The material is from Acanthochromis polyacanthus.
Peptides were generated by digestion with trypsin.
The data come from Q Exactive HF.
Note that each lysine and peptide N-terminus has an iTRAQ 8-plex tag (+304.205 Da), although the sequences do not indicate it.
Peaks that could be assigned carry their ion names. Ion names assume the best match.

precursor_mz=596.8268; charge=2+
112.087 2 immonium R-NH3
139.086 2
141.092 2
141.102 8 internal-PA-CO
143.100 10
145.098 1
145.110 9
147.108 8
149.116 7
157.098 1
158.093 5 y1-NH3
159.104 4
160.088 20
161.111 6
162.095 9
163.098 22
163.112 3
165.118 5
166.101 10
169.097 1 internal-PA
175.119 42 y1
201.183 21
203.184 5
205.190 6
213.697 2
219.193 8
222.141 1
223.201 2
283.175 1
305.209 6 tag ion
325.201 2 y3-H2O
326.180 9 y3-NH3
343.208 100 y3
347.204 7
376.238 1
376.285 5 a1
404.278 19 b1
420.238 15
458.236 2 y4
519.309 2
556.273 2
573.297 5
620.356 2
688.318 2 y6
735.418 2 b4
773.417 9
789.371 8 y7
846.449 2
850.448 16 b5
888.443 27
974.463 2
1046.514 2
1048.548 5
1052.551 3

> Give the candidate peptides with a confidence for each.
1) VTTEDPAR | 0.90
Likely also present: DVTPEATR/2 at m/z 596.83, with 347.204 y3, 519.309 b2, 573.297 y5, 620.356 b3, 773.417 y7, 846.449 b5